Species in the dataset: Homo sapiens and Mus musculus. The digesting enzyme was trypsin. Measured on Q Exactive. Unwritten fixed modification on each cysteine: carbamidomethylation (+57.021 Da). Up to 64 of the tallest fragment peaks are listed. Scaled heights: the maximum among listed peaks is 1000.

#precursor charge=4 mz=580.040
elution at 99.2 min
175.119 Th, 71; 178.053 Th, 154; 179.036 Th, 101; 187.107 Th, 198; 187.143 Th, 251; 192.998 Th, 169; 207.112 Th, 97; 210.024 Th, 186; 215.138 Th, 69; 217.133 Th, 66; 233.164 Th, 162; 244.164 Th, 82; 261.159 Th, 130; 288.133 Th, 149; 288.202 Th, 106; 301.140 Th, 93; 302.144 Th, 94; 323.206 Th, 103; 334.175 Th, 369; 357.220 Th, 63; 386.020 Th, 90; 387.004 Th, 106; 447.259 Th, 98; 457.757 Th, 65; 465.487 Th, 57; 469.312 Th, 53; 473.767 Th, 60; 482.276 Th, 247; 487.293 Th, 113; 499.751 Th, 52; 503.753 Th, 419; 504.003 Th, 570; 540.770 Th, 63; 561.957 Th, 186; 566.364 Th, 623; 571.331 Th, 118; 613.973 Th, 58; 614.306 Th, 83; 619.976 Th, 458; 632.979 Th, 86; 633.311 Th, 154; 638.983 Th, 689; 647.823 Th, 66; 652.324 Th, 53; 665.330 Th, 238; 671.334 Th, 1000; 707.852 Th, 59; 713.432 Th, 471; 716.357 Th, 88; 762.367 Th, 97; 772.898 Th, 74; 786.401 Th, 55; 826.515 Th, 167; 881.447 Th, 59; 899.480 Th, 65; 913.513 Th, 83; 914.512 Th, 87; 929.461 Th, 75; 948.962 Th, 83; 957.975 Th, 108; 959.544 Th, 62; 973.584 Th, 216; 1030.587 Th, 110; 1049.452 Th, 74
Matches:
1) ASFPGPSELHSEDSRFRELR (0.90)
Modifications: none | Backbone bonds with an ion: 9 of 19 | Stretches of unproven order: A1-F3, P6-E8, S11-D13, S14-E18
Fragment ions:
175.119 Th, 71 "y1+"; 178.053 Th, 154 "?"; 179.036 Th, 101 "?"; 187.107 Th, 198 "?"; 187.143 Th, 251 "?"; 192.998 Th, 169 "?"; 207.112 Th, 97 "?"; 210.024 Th, 186 "?"; 215.138 Th, 69 "?"; 217.133 Th, 66 "?"; 233.164 Th, 162 "?"; 244.164 Th, 82 "?"; 261.159 Th, 130 "?"; 288.133 Th, 149 "b3-H2O+"; 288.202 Th, 106 "y2+"; 301.140 Th, 93 "?"; 302.144 Th, 94 "?"; 323.206 Th, 103 "?"; 334.175 Th, 369 "?"; 357.220 Th, 63 "?"; 386.020 Th, 90 "?"; 387.004 Th, 106 "?"; 447.259 Th, 98 "?"; 457.757 Th, 65 "?"; 465.487 Th, 57 "?"; 469.312 Th, 53 "?"; 473.767 Th, 60 "y7-NH3++"; 482.276 Th, 247 "y7++"; 487.293 Th, 113 "?"; 499.751 Th, 52 "?"; 503.753 Th, 419 "y17++++"; 504.003 Th, 570 "y17++++ isotope"; 540.770 Th, 63 "?"; 561.957 Th, 186 "?"; 566.364 Th, 623 "?"; 571.331 Th, 118 "?"; 613.973 Th, 58 "?"; 614.306 Th, 83 "?"; 619.976 Th, 458 "y15+++"; 632.979 Th, 86 "?"; 633.311 Th, 154 "?"; 638.983 Th, 689 "y16+++"; 647.823 Th, 66 "y10++"; 652.324 Th, 53 "?"; 665.330 Th, 238 "?"; 671.334 Th, 1000 "y17+++"; 707.852 Th, 59 "?"; 713.432 Th, 471 "?"; 716.357 Th, 88 "y11++"; 762.367 Th, 97 "?"; 772.898 Th, 74 "y12++"; 786.401 Th, 55 "?"; 826.515 Th, 167 "?"; 881.447 Th, 59 "?"; 899.480 Th, 65 "?"; 913.513 Th, 83 "?"; 914.512 Th, 87 "?"; 929.461 Th, 75 "y15++"; 948.962 Th, 83 "y16-H2O++"; 957.975 Th, 108 "y16++"; 959.544 Th, 62 "?"; 973.584 Th, 216 "?"; 1030.587 Th, 110 "?"; 1049.452 Th, 74 "?"